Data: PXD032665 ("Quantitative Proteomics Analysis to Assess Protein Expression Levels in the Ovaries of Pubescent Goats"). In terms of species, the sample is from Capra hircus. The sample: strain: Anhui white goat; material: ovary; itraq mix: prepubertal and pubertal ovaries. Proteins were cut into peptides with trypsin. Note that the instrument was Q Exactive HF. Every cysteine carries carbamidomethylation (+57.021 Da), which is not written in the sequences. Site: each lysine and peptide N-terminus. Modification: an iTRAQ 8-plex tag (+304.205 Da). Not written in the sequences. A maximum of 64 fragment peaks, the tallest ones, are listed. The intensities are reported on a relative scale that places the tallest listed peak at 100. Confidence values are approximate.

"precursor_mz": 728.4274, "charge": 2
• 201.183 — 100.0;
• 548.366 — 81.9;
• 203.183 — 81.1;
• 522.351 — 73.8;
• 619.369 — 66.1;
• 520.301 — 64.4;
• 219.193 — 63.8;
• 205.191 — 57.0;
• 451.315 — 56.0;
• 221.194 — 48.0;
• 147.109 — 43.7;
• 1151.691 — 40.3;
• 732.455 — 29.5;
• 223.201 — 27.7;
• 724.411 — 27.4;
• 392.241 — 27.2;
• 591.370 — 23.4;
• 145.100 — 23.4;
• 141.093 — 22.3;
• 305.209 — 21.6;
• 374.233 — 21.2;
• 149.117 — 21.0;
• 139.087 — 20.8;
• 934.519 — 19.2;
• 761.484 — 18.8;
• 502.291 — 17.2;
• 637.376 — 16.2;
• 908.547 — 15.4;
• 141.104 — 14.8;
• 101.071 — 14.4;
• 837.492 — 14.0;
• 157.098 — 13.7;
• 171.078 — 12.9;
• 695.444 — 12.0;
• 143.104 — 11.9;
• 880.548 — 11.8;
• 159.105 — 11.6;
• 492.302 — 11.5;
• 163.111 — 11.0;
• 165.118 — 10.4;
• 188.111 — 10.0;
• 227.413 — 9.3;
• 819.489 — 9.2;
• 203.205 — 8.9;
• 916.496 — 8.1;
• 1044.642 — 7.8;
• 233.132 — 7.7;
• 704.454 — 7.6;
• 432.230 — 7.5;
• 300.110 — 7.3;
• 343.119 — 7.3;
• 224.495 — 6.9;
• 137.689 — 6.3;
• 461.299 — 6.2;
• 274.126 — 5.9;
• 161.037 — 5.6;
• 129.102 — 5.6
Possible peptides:
* SQVISN[Deamidated]AK	very strong, 99%
Elemental formula: C49[13C]14H110N16[15N]2O20
Error: -10.4 ppm
Share of listed intensity explained: 36%
Bond coverage: 7 of 7
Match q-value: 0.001
Protein: Heat shock 70 kDa protein 4 (HSPA4, A0A452DZT8)
Organism: Capra hircus
Observed mass: 1454.840 Da
Stretches of unproven order: none
Ion assignments: Q immonium (101.07), whole tag (305.21), b1 (392.24), y1 (451.32), a2 (492.30), b2-H2O (502.29), b2 (520.30), y2 (522.35), a3 (591.37), b3 (619.37), y3 (637.38), a4 (704.45), y4 (724.41), b4 (732.46), b5 (819.49), y5 (837.49), b6-H2O (916.50), b6 (934.52)